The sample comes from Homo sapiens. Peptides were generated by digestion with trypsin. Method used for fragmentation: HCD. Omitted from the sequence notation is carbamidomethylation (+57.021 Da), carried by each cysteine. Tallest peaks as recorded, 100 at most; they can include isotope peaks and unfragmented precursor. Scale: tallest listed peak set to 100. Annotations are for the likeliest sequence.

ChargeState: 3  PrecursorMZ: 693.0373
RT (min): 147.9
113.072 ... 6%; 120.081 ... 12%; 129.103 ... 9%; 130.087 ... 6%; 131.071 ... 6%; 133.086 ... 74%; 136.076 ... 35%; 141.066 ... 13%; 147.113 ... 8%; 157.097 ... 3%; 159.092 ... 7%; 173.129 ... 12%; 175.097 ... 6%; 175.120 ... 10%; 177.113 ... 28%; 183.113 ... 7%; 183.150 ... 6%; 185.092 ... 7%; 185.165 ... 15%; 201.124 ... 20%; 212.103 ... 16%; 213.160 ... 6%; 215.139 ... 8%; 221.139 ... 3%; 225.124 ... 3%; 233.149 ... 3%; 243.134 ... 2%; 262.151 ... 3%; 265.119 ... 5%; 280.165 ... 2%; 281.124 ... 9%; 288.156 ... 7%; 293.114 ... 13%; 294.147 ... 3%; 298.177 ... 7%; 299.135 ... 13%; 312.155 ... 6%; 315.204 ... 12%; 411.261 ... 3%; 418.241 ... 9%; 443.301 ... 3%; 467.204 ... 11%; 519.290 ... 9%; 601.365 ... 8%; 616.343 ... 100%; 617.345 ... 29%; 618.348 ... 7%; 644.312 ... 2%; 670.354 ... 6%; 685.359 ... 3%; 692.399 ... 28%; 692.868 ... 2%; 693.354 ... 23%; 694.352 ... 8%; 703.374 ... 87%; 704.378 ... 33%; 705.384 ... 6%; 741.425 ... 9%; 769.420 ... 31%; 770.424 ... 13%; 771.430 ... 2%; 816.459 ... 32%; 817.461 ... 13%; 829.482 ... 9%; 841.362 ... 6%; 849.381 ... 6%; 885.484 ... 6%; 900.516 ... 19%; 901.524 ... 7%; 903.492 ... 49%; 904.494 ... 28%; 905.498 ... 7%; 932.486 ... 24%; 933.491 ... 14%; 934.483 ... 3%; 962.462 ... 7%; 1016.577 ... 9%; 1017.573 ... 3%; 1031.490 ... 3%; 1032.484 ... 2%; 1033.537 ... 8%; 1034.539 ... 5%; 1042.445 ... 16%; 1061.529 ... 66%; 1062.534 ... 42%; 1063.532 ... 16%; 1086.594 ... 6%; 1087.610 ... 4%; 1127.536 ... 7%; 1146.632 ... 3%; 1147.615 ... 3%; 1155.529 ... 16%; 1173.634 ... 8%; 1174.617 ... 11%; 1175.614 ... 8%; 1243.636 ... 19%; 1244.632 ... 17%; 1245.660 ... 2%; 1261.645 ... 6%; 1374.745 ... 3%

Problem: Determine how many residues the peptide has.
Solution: Its length is 19 residues.

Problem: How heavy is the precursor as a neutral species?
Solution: That works out to 2076.090 Da: (m/z − 1.00728) × 3.

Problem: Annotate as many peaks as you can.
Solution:
- y1 +R, 175.120
- y2 +S, 262.151
- y4 +GV, 418.241
- y5 +T, 519.290
- y6 +P, 616.343
- y7 +S, 703.374
- y8 +L, 816.459
- y9 +S, 903.492
- y10 +I, 1016.577
- b2 +VI, 213.160
- b6, 670.354
- b7 +V, 769.420
- b8 +Y, 932.486
- b9 +E, 1061.529
- b10 +I, 1174.617
- b11 +S, 1261.645
- y7-H2O, 685.359
- y9-H2O, 885.484
- b11-H2O, 1243.636
- a2, 185.165
- a7, 741.425
- a8, 904.494
- a9, 1033.537
- internal-GV-CO, 129.103
- internal-GV, 157.097
- internal-IS-CO, 173.129
- internal-IS-H2O, 183.113
- internal-SP, 185.092
- internal-IS, 201.124
- internal-EI-CO, 215.139
- internal-EI-H2O, 225.124
- internal-EI, 243.134
- internal-YE-CO, 265.119
- internal-LSP-H2O, 280.165
- internal-SLS, 288.156
- internal-YE, 293.114
- internal-LSP, 298.177
- imm. Y, 136.076
- y6 13C, 617.345
- y6 13C2, 618.348
- y7 13C, 704.378
- y7 13C2, 705.384
- b7 13C, 770.424
- b7 13C2, 771.430
- y8 13C, 817.461
- a8 13C, 905.498
- b8 13C, 933.491
- y10 13C, 1017.573
- a9 13C, 1034.539
- b9 13C, 1062.534
- b9 13C2, 1063.532
- b10 13C, 1175.614
- b11-H2O 13C, 1244.632

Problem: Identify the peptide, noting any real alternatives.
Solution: VIDREGVYEISLSPTGVSR, probability 0.99

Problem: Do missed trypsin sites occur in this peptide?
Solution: 1 left uncut: after R4.

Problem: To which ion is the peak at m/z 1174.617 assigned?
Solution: mz=1174.617; ion=b10; description=the first 10 residues (VIDREGVYEI), charge 1+

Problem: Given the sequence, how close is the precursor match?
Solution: By calculation the m/z is 693.0357, which means an error of +2.4 ppm.